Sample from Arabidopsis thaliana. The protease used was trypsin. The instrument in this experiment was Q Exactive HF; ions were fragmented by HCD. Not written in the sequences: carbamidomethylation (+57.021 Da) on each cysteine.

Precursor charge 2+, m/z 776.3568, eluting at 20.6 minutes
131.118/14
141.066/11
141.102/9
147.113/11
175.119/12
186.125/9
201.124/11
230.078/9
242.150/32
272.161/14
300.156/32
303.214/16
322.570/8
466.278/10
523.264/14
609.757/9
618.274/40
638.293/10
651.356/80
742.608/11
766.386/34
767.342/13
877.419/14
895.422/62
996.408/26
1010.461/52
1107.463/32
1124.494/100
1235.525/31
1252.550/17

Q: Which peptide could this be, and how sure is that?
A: ADLQNDEDNAYRK (0.99)

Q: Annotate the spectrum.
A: 147.113: y1 | 230.078: ND internal | 242.150: LQ internal | 272.161: a3 | 300.156: b3 | 303.214: y2 | 466.278: y3 | 618.274: y10-NH3 2+ | 651.356: y5 | 766.386: y6 | 767.342: prec-H2O 2+ | 877.419: y7-H2O | 895.422: y7 | 1010.461: y8 | 1107.463: y9-NH3 | 1124.494: y9 | 1235.525: y10-NH3 | 1252.550: y10

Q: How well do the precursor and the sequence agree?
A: Since the calculated m/z is 776.3553, the error works out to +1.9 ppm.